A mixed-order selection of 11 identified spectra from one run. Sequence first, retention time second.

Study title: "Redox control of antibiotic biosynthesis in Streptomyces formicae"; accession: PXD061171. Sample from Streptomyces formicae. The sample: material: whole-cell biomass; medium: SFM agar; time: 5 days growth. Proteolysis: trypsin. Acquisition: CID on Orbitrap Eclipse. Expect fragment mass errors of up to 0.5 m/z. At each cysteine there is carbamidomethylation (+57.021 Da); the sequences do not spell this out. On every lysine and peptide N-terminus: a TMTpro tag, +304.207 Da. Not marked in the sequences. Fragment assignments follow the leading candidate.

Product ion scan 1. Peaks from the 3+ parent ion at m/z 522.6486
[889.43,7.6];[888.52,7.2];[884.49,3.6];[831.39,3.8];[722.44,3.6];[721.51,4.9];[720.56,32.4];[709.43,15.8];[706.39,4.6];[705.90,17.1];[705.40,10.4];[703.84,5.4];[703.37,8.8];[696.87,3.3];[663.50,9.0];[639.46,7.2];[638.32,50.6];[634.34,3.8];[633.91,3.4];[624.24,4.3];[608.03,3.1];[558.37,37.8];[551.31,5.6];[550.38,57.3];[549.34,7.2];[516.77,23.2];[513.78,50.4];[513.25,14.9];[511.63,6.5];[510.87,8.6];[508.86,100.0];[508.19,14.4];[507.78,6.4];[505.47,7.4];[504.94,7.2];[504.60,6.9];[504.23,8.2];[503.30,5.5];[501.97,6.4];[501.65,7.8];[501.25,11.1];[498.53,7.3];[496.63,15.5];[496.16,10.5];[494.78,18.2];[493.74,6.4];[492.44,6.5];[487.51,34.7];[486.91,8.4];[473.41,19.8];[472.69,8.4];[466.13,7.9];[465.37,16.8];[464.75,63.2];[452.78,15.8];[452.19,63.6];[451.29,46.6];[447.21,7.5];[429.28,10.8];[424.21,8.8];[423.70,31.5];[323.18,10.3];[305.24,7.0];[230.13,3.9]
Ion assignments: [(508.86, "b7++"), (452.19, "b6++"), (464.75, "y6++"), (550.38, "y2"), (638.32, "b3"), (451.29, "y1"), (558.37, "b8++"), (720.56, "y4"), (423.70, "b5++"), (516.77, "prec-H2O+++"), (709.43, "b4"), (429.28, "y5++"), (663.50, "y3"), (639.46, "b3 13C"), (551.31, "y2 13C"), (721.51, "y4 13C")]
Ranking:
  AFDAHGIVK | 0.99
RT (min): 62.9

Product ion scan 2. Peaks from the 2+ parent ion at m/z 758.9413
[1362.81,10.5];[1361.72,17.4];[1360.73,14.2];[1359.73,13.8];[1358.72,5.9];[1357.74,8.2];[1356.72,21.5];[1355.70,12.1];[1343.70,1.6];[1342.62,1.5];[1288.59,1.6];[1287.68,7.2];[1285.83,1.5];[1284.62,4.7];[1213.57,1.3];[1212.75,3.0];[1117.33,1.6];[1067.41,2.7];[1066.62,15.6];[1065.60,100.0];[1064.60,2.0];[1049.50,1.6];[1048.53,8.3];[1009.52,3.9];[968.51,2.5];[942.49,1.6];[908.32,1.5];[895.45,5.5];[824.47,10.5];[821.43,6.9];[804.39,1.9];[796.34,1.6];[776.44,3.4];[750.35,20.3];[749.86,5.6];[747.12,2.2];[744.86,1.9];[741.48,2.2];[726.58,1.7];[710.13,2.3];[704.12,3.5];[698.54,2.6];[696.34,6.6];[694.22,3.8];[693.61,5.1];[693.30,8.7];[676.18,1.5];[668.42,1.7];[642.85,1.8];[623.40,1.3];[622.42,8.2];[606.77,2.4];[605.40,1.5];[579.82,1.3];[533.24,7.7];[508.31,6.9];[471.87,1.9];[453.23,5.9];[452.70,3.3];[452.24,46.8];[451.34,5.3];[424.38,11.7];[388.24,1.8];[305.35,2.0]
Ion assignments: [(1065.60, "y7"), (452.24, "b1"), (424.38, "a1"), (824.47, "b4"), (693.30, "y4"), (1048.53, "b7-H2O or y7-NH3"), (622.42, "y3"), (533.24, "y7++"), (821.43, "y5"), (508.31, "y2"), (696.34, "b3"), (749.86, "prec-H2O++"), (895.45, "b5"), (451.34, "y1"), (1009.52, "b6"), (968.51, "y6"), (668.42, "a3"), (623.40, "y3 13C")]
Ranking:
  FPFQANGK | 0.99
RT (min): 72.1

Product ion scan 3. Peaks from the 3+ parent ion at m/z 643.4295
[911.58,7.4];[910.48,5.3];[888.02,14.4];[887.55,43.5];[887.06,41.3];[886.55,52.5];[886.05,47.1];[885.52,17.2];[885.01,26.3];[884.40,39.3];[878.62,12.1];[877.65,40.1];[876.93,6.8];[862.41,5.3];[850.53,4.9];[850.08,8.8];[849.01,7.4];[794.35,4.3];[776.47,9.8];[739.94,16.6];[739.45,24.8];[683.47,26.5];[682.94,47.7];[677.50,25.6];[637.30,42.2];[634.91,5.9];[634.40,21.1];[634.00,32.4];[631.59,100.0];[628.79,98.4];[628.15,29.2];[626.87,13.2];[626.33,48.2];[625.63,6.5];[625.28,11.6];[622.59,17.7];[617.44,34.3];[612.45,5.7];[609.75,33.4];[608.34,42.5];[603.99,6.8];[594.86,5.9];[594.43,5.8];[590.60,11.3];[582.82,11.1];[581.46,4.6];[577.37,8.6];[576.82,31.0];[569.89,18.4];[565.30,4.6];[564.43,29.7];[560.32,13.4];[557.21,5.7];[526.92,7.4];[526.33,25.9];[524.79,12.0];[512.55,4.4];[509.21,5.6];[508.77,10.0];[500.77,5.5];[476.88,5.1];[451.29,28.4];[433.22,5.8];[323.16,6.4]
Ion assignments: [(626.33, "b6++"), (682.94, "b7++"), (877.65, "y5"), (576.82, "b5++"), (564.43, "y2"), (451.29, "y1"), (526.33, "b4++"), (677.50, "y3"), (739.45, "b8++"), (878.62, "y5 13C"), (776.47, "y4"), (476.88, "b3++"), (565.30, "y2 13C")]
Ranking:
  KQSVTVLLK | 0.99
RT (min): 67.8

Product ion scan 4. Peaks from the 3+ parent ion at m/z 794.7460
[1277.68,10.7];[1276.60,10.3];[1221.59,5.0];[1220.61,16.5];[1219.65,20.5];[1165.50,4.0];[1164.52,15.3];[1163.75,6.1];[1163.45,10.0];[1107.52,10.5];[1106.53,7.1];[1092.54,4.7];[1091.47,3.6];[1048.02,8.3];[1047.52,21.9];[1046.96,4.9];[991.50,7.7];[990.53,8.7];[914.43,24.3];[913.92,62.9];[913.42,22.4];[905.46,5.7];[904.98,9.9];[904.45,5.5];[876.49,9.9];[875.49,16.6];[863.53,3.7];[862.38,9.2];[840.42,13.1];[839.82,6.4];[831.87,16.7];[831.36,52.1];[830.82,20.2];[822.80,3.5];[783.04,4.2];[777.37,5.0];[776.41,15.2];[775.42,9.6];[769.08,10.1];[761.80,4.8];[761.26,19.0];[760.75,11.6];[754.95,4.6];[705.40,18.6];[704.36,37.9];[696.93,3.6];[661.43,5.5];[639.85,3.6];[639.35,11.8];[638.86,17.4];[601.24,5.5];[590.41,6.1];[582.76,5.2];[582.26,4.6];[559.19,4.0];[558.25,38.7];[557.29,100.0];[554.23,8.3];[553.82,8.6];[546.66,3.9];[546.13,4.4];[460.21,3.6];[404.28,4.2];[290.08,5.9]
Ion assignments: [(557.29, "y5"), (913.92, "b15++"), (558.25, "y5 13C"), (704.36, "y6"), (1047.52, "b18++"), (1219.65, "b9"), (830.82, "b14-H2O++"), (761.26, "b12++"), (705.40, "y6 13C"), (638.86, "b10++"), (875.49, "b6"), (1220.61, "b9 13C"), (776.41, "b5"), (840.42, "b14++"), (1276.60, "b10"), (1163.45, "y11"), (876.49, "b6 13C"), (775.42, "y7"), (862.38, "y8"), (990.53, "b7 or b17++"), (553.82, "y10++"), (1106.53, "y10"), (590.41, "b3"), (290.08, "y2"), (904.45, "b15-H2O++"), (661.43, "b4"), (582.76, "y11++"), (777.37, "b5 13C"), (404.28, "b1"), (863.53, "y8 13C"), (460.21, "y4"), (1091.47, "b8"), (696.93, "y13++")]
Ranking:
  VSVADVDTQGPFSAFPGIDR | 0.99
RT (min): 89.5

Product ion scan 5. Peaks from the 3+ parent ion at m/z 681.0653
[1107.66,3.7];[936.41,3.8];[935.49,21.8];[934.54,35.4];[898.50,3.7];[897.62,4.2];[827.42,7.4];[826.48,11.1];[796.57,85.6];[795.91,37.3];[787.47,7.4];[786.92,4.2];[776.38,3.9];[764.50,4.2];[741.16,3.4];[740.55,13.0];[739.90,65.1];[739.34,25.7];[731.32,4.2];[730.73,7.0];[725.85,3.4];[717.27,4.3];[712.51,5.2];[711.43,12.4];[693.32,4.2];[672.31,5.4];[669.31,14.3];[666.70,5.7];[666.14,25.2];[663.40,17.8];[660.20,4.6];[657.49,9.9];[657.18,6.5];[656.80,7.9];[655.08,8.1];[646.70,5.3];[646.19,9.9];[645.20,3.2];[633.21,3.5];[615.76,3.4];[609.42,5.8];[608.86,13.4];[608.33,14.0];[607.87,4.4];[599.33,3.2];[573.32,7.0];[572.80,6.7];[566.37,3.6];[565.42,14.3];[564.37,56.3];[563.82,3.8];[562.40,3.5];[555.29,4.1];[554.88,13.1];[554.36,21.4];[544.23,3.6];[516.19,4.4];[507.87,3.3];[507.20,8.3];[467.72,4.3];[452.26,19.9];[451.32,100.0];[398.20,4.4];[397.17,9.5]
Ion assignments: [(451.32, "y1"), (564.37, "y2"), (795.91, "b13++"), (934.54, "b7"), (739.34, "b12++"), (666.14, "b11++"), (935.49, "b7 13C"), (554.36, "y7++"), (452.26, "y1 13C"), (565.42, "y2 13C"), (669.31, "y10++"), (608.33, "b10++"), (711.43, "y3"), (826.48, "y4"), (507.20, "b8-H2O++"), (827.42, "y4 13C"), (572.80, "b9++"), (712.51, "y3 13C"), (467.72, "b7++"), (897.62, "y5"), (776.38, "b5"), (1107.66, "y7"), (562.40, "a3")]
Ranking:
  IATDAGTPLADFLK | 0.99
RT (min): 96.5

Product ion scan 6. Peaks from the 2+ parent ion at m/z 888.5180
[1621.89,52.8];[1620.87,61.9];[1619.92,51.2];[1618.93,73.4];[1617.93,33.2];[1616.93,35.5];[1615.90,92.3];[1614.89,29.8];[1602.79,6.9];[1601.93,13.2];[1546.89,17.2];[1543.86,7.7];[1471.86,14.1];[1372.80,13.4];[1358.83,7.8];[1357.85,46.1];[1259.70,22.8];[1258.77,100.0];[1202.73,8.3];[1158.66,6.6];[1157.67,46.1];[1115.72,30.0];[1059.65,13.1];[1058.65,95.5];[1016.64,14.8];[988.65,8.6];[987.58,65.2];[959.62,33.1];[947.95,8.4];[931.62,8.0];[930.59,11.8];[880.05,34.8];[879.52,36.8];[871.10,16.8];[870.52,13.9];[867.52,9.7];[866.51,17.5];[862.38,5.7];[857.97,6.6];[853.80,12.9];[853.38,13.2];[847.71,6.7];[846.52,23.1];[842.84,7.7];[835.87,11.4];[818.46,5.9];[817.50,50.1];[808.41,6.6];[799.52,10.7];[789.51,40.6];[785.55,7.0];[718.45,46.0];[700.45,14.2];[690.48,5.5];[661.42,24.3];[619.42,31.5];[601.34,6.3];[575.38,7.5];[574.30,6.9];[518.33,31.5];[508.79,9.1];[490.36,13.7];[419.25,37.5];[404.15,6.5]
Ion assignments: [(1258.77, "y14"), (1058.65, "y12"), (987.58, "y11"), (817.50, "y9"), (1357.85, "y15"), (1157.67, "y13"), (718.45, "b4"), (789.51, "b5"), (419.25, "b1"), (879.52, "prec-H2O++"), (959.62, "b7"), (619.42, "b3"), (518.33, "b2"), (1115.72, "b9"), (661.42, "y7"), (846.52, "b6"), (1016.64, "b8"), (700.45, "b4-H2O"), (490.36, "a2"), (1372.80, "b12"), (1601.93, "b15"), (1059.65, "y12 13C"), (930.59, "y10"), (799.52, "y9-H2O"), (988.65, "y11 13C"), (1202.73, "b10"), (1358.83, "y15 13C"), (1602.79, "b15 13C"), (574.30, "y6"), (847.71, "b6 13C"), (1158.66, "y13 13C"), (404.15, "y4"), (601.34, "b3-H2O"), (690.48, "a4")]
Ranking:
  NVTVAGLGVSGISAAR | 0.99
RT (min): 72.8

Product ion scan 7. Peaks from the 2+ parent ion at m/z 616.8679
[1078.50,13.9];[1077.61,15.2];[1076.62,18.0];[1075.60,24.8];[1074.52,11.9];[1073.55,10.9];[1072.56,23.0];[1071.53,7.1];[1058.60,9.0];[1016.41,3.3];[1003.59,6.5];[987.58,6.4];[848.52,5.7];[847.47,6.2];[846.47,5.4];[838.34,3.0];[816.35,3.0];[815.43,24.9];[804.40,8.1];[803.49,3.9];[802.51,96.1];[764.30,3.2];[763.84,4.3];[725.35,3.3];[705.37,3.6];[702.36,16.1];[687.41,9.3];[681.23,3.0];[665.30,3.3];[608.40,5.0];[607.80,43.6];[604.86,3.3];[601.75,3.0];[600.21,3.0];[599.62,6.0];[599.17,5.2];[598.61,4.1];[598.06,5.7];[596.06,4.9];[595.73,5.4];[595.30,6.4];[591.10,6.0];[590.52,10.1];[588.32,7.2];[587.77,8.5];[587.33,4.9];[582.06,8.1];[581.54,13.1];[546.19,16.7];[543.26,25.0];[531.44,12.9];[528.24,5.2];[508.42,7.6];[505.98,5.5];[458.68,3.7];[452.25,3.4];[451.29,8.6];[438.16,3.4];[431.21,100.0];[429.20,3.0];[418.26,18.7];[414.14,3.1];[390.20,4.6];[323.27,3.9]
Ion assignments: [(431.21, "y5"), (802.51, "b5"), (607.80, "prec-H2O++"), (815.43, "y9"), (418.26, "b1"), (546.19, "y6"), (702.36, "y8"), (531.44, "b2"), (687.41, "b4"), (1058.60, "b9"), (588.32, "b3"), (987.58, "b8"), (528.24, "y6-H2O"), (390.20, "a1"), (803.49, "b5 13C"), (414.14, "y5-NH3"), (816.35, "y9 13C")]
Ranking:
  LIGVDGGAAR | 0.99
RT (min): 61.4

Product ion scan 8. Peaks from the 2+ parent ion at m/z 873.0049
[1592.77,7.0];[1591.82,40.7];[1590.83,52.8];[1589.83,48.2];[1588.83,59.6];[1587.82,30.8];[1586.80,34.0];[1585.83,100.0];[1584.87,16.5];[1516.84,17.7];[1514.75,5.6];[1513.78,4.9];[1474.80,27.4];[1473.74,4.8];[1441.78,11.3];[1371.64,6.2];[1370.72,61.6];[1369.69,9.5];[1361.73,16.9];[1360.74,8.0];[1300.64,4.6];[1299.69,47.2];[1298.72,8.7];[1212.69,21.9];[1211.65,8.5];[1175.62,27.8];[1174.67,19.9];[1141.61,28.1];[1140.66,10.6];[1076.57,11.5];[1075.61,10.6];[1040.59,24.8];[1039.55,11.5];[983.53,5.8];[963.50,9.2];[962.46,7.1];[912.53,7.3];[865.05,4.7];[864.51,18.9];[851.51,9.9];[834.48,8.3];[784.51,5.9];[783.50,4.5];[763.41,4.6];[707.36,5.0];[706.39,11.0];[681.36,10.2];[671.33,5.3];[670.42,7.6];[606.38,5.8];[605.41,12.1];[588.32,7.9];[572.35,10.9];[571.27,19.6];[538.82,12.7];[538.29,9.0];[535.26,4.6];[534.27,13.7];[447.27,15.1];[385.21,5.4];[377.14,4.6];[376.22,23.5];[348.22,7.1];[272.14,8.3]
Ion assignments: [(376.22, "b1"), (1174.67, "b10"), (571.27, "y4"), (447.27, "b2"), (534.27, "b3"), (605.41, "b4"), (1039.55, "y9"), (706.39, "b5"), (1075.61, "b9"), (1140.66, "y10"), (1369.69, "y13"), (1298.72, "y12"), (1211.65, "y11"), (272.14, "y2"), (834.48, "b7"), (1360.74, "b11"), (588.32, "b4-NH3"), (670.42, "y5"), (962.46, "b8"), (348.22, "a1"), (385.21, "y3"), (707.36, "b5 13C"), (1473.74, "b12"), (763.41, "b6"), (535.26, "b3 13C"), (377.14, "b1 13C"), (783.50, "y6")]
Ranking:
  AASATGAQLVWIPR | 0.99
RT (min): 79.9

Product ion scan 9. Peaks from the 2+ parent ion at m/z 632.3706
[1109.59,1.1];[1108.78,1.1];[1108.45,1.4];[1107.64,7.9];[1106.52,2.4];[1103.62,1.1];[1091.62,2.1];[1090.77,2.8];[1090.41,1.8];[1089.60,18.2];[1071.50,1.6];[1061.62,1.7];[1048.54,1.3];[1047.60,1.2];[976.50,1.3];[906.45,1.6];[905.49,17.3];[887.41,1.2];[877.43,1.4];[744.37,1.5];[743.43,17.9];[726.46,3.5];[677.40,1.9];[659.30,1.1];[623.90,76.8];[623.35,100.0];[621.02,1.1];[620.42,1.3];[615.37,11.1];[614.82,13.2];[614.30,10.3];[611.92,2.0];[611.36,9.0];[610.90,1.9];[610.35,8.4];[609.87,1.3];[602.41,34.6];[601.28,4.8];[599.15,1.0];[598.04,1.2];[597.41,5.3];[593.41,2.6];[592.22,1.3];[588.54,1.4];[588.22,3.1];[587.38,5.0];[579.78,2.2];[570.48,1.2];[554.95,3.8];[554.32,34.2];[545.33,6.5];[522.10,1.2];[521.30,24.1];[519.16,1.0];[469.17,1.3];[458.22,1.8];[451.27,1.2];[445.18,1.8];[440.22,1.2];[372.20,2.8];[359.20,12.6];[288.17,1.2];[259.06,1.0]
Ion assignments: [(623.35, "prec-H2O++"), (521.30, "b2"), (1089.60, "b7"), (743.43, "y6"), (905.49, "b5"), (359.20, "y3"), (545.33, "b7++"), (587.38, "y5"), (726.46, "y6-NH3"), (372.20, "y6++"), (1090.41, "b7 13C"), (906.45, "b5 13C"), (744.37, "y6 13C")]
Ranking:
  TDRVEALR | 0.98
RT (min): 43.2

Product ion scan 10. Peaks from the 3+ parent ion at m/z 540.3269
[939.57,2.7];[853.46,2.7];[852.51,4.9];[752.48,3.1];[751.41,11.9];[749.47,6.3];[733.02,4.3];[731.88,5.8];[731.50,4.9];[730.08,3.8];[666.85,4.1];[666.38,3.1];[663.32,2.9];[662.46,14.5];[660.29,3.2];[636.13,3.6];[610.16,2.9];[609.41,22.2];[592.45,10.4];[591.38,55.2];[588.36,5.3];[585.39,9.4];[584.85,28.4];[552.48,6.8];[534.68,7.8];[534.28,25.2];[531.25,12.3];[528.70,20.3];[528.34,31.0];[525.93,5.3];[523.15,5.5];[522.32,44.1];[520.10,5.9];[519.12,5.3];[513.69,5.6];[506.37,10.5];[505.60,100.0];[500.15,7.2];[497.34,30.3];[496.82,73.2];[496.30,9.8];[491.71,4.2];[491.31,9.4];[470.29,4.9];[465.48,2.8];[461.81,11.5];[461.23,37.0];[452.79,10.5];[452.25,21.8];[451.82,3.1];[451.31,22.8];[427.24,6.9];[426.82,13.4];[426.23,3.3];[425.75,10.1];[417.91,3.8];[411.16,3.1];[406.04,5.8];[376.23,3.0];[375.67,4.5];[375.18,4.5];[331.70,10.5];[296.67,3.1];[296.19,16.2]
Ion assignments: [(505.60, "b7++"), (496.82, "b7-H2O++"), (591.38, "y3-H2O"), (461.23, "b6-H2O++"), (584.85, "b9++"), (451.31, "y1"), (609.41, "y3"), (662.46, "y4-H2O"), (426.82, "b5++"), (751.41, "b4"), (592.45, "y3-H2O 13C"), (425.75, "y6-H2O++"), (552.48, "y2"), (588.36, "b3"), (852.51, "b5"), (752.48, "b4 13C"), (663.32, "y4-H2O 13C"), (853.46, "b5 13C"), (939.57, "b6")]
Ranking:
  LGIYTSAGTK | 0.99
RT (min): 69.1

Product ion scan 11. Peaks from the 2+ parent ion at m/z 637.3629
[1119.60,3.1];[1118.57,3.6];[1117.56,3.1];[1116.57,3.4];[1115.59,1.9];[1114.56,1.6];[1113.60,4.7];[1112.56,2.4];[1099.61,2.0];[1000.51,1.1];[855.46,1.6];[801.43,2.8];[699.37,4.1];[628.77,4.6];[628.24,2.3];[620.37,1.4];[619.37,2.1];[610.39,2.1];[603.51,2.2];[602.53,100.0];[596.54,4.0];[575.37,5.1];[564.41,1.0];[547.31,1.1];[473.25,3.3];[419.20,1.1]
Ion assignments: [(602.53, "y6"), (575.37, "b3"), (699.37, "y7"), (473.25, "y5"), (801.43, "b5"), (603.51, "y6 13C"), (1099.61, "b9"), (419.20, "b1"), (1000.51, "b8"), (547.31, "a3")]
Ranking:
  NGVPEGAAVR | 0.99
RT (min): 41.5